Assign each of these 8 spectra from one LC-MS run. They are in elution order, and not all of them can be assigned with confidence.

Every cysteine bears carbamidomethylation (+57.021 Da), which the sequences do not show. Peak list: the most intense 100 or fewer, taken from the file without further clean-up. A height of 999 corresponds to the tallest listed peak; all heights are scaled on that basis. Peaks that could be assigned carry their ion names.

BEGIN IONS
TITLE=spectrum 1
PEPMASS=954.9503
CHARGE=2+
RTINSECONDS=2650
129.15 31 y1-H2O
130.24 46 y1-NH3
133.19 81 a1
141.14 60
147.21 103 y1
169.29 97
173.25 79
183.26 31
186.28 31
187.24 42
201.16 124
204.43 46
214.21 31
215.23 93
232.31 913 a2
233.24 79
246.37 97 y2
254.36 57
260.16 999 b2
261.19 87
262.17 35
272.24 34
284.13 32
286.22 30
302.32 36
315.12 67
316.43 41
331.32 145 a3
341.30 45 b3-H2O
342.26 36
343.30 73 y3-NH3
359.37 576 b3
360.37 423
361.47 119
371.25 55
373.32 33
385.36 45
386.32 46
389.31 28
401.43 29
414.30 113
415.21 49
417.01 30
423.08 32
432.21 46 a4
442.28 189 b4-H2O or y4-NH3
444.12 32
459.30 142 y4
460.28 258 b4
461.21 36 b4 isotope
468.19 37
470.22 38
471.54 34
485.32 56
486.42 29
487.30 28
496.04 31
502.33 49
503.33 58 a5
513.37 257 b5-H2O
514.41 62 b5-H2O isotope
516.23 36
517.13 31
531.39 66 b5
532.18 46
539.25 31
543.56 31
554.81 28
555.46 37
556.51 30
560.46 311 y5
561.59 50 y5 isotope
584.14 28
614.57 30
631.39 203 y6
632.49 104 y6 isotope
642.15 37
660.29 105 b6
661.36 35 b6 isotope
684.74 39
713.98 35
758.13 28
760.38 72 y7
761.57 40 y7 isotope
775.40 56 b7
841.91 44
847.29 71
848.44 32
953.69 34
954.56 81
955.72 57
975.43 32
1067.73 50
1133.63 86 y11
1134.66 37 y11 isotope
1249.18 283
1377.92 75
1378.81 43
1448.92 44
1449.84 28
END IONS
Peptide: CVVTAEDGTQSEATVNVK selected as M+1
Probability: 55%
Also possible: CVVTAEDGTQ[Deamidated]SEATVNVK 25%

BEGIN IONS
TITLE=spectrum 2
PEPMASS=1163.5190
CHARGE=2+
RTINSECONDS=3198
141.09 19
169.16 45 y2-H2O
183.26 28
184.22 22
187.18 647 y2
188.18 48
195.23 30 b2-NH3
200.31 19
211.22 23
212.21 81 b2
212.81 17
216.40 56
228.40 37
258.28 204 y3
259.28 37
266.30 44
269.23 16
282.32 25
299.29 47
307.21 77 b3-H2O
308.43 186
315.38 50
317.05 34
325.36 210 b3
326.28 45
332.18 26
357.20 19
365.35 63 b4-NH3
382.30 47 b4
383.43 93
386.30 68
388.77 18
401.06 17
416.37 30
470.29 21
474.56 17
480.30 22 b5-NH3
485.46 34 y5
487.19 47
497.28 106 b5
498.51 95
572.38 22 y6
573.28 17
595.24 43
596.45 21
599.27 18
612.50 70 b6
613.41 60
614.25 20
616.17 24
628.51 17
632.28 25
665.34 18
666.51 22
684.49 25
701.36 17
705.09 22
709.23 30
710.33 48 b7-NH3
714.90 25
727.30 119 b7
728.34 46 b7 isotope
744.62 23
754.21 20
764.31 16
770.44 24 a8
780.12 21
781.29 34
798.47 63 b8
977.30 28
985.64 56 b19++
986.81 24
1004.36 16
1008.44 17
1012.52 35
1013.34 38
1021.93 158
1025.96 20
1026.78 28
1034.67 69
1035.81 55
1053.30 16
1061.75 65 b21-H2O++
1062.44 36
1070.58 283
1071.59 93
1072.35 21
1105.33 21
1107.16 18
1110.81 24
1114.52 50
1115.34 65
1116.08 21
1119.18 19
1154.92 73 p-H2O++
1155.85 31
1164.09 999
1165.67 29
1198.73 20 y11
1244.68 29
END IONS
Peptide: NPLGDDDASATAS[Phospho]KTETSQVAPA
Probability: 40%
Also possible: NPLGDDDASATASKT[Phospho]ETSQVAPA 15%; NPLGDDDASATASKTET[Phospho]SQVAPA 15%; NPLGDDDASATASKTETS[Phospho]QVAPA 15%
Protein: Rhodopsin (Rho, P15409)

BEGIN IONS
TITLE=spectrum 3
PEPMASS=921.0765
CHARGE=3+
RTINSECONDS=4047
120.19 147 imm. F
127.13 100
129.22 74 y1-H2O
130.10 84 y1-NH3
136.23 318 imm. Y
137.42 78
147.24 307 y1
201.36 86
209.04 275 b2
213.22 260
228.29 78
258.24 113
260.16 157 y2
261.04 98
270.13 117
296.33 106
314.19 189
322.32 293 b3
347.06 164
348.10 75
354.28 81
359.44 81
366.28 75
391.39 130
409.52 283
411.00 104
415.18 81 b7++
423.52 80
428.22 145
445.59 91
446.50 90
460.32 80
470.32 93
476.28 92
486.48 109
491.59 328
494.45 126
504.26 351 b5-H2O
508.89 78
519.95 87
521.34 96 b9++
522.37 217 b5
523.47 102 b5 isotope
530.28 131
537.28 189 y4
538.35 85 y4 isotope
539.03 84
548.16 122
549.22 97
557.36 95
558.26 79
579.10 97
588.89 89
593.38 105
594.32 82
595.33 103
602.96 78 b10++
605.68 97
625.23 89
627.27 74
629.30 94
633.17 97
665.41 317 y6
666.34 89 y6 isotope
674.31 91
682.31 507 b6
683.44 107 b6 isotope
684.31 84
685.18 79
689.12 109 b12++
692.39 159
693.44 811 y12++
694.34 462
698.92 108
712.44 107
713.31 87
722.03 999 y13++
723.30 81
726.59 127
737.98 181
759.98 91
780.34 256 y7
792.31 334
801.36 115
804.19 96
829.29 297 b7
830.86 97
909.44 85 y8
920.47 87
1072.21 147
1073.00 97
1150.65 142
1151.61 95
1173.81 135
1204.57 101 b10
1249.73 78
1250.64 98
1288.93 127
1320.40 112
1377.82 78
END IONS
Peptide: AHLSICFPDYDGPN[Deamidated]TYEDAGNYIK
Probability: 90%
Mass error: +2.3 ppm; Intensity explained: 43%; Order taken from the database: A1-H2, S4-I5, P8-D9, P13-Y16, A19-G20, N21-Y22

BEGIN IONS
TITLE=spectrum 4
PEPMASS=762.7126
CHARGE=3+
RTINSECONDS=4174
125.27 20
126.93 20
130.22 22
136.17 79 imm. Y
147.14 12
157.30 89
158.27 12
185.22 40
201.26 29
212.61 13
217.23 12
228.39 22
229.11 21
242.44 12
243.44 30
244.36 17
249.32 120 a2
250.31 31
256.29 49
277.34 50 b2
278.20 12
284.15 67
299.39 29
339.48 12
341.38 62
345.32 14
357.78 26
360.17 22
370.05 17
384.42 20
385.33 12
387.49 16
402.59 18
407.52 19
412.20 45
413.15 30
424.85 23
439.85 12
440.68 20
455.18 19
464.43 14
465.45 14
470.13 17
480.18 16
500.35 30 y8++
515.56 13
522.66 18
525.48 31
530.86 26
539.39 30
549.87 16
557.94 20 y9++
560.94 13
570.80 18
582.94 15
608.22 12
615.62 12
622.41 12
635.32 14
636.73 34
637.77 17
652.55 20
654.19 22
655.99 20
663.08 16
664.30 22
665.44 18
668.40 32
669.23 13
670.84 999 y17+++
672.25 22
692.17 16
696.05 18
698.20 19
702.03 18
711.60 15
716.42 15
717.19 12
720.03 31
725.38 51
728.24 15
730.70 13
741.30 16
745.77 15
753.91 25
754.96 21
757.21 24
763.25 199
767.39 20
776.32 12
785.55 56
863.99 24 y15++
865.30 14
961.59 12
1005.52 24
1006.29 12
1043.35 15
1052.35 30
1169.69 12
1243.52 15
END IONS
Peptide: LYPWGVVEVEN[Deamidated]PEHNDFLK
Probability: 50%
Also possible: LYPWGVVEVENPEHN[Deamidated]DFLK 40%

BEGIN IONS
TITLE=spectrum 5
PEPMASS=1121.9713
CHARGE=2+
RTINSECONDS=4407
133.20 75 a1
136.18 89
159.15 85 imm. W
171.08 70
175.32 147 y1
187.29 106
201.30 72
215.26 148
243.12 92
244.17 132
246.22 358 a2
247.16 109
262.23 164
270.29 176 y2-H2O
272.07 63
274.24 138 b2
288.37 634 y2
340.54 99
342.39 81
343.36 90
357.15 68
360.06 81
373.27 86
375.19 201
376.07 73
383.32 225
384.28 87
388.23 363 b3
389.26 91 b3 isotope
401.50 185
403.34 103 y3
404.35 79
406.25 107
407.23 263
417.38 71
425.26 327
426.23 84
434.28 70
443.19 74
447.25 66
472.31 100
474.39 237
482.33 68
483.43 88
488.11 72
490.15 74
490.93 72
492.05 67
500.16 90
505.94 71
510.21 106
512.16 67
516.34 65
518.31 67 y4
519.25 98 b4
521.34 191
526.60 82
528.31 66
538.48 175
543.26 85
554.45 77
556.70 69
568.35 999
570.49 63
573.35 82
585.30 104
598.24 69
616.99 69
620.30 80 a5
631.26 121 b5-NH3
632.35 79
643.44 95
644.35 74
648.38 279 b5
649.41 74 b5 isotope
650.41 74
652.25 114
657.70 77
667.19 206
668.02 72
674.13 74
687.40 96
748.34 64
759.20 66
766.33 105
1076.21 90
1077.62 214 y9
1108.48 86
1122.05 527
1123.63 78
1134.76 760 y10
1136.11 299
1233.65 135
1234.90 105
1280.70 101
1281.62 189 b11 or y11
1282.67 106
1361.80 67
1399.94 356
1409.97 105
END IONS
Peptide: CINMEWGAFGDNGCLDDIR
Probability: 99%
Mass error: +1.7 ppm; Intensity explained: 29%; Order taken from the database: C1-I2, W6-F9, D11-L15

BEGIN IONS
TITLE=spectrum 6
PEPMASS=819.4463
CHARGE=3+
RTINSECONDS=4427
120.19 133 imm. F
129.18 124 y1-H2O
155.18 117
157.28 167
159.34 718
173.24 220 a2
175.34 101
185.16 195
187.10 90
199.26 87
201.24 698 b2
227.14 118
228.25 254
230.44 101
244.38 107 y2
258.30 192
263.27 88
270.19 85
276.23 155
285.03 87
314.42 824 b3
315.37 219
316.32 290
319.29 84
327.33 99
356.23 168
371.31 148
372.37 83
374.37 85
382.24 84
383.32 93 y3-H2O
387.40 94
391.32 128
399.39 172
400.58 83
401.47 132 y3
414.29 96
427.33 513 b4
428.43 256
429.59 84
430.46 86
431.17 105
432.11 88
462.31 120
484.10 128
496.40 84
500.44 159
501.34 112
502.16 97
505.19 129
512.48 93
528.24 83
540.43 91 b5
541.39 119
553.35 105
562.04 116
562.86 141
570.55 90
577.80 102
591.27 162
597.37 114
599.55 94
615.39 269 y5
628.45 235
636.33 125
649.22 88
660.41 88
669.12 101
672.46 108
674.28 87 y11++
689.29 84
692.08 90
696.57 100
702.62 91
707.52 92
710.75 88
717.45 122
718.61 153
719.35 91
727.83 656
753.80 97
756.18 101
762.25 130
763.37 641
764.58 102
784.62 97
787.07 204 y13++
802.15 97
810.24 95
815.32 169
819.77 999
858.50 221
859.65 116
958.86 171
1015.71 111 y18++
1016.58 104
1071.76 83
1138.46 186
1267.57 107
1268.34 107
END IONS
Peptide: AELLISTVGPEECVVPFLTR[Deamidated]PK
Probability: 85%
Mass error: +5.6 ppm; Intensity explained: 22%; Protein: Methionine--tRNA ligase, cytoplasmic (Mars1, Q68FL6); Order taken from the database: A1-E2, S6-G9, P10-E11, E12-F17, L18-T19, P21-K22

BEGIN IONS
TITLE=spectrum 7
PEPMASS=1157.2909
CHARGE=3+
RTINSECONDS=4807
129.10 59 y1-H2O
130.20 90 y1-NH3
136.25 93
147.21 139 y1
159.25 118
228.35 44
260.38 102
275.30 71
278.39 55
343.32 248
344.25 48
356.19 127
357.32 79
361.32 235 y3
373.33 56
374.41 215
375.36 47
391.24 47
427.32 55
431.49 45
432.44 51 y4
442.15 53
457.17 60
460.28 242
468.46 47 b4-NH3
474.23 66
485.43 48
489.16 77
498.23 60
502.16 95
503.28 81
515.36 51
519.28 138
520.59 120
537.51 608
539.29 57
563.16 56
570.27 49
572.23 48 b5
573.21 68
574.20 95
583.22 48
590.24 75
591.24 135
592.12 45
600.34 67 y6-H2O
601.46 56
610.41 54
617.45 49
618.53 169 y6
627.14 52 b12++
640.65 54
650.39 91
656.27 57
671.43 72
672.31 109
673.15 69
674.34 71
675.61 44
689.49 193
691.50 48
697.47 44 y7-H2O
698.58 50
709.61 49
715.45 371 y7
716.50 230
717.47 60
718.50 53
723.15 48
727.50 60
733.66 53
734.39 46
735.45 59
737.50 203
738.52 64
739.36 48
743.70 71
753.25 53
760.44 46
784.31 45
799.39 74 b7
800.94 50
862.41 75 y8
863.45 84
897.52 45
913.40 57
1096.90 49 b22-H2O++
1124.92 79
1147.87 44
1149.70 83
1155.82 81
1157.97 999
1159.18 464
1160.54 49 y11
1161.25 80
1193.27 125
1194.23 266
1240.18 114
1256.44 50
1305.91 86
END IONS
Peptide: IKQDSNLIGPEGGVLSSTVVSQVQAVFPEGALTK selected as M+1
Probability: 40%
Also possible: IKQDSNLIGPEGGVLSSTVVSQVQ[Deamidated]AVFPEGALTK 15%; IKQDSNLIGPEGGVLSSTVVSQ[Deamidated]VQAVFPEGALTK 10%; IKQDSN[Deamidated]LIGPEGGVLSSTVVSQVQAVFPEGALTK 10%

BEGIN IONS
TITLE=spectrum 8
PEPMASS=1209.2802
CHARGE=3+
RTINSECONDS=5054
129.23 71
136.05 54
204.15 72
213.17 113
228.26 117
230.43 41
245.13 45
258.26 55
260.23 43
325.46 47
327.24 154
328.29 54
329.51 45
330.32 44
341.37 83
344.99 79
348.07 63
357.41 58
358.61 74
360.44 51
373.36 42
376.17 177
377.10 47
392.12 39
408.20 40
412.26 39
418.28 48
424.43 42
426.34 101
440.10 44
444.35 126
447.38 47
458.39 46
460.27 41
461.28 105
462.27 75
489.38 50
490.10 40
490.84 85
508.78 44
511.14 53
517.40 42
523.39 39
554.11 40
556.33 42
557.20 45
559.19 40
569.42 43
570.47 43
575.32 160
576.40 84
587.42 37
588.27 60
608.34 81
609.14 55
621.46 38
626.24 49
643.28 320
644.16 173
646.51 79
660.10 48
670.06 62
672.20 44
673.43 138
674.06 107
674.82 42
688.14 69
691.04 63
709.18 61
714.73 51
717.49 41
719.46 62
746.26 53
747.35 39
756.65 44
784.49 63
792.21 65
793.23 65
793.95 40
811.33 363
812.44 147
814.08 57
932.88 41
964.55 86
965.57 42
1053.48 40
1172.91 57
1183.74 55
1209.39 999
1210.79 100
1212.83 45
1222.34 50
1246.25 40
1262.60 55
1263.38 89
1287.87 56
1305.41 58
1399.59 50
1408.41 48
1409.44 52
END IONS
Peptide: none found

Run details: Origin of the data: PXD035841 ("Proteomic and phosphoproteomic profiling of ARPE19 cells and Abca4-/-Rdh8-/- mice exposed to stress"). Species listed for the study: Homo sapiens and Mus musculus. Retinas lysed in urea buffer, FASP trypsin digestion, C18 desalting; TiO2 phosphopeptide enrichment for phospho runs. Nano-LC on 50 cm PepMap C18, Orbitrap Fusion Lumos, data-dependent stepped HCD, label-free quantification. The sample: genotype: Abca4-/-Rdh8-/- double knockout; material: retina. Digestion was done with trypsin. Instrument: Orbitrap Fusion Lumos; fragmentation: HCD. Low-resolution MS/MS; allow 0.5 m/z on fragment masses.